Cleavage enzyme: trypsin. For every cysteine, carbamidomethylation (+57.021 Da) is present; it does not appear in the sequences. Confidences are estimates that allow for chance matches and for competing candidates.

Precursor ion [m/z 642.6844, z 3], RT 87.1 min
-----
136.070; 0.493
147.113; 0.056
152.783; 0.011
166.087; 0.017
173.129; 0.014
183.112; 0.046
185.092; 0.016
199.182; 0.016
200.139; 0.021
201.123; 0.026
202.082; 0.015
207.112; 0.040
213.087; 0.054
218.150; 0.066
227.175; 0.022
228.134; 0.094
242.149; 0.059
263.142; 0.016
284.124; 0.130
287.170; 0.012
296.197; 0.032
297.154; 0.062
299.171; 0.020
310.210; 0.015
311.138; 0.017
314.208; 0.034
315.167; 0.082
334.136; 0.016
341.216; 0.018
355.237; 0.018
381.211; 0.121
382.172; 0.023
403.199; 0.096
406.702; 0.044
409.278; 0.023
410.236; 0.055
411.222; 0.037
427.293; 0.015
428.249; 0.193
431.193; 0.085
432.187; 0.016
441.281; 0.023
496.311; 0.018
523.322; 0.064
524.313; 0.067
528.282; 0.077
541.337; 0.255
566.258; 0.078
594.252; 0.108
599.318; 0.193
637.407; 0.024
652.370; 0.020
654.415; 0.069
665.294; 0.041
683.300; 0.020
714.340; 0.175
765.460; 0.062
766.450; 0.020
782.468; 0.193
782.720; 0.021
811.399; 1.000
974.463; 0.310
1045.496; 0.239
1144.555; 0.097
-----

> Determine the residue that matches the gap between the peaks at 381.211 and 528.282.
That is a gap of 147.071, so it matches phenylalanine (F) (residue mass 147.068).

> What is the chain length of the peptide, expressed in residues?
17 residues in total.

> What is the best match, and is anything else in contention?
1. INSLLLQVAYPDAFYAK	almost certain

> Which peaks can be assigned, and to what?
m/z 147.113: y1
m/z 185.092: int. PD-28
m/z 199.182: int. LL-28
m/z 200.139: a2
m/z 201.123: y2-17
m/z 202.082: int. NS
m/z 213.087: int. PD
m/z 218.150: y2
m/z 227.175: int. LL
m/z 228.134: b2
m/z 242.149: int. LQ
m/z 284.124: int. PDA
m/z 287.170: a3
m/z 296.197: int. SLL-18
m/z 297.154: b3-18
m/z 299.171: int. QVA
m/z 311.138: int. FY
m/z 314.208: int. SLL
m/z 315.167: b3
m/z 341.216: int. LQV
m/z 381.211: y3
m/z 382.172: int. AFY
m/z 410.236: b4-18
m/z 411.222: b4-17
m/z 427.293: int. SLLL
m/z 428.249: b4
m/z 431.193: int. PDAF
m/z 523.322: b5-18
m/z 524.313: b5-17
m/z 528.282: y4
m/z 541.337: b5
m/z 594.252: int. PDAFY
m/z 599.318: y5
m/z 654.415: b6
m/z 665.294: int. PDAFYA
m/z 714.340: y6
m/z 765.460: b7-17
m/z 782.468: b7
m/z 811.399: y7
m/z 974.463: y8
m/z 1045.496: y9
m/z 1144.555: y10

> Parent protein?
N-acetyltransferase domain-containing protein (SMACR_01264, A0A8S8ZWB0), residues 114 to 130.

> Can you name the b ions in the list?
b2, b3, b4, b5, b6 and b7.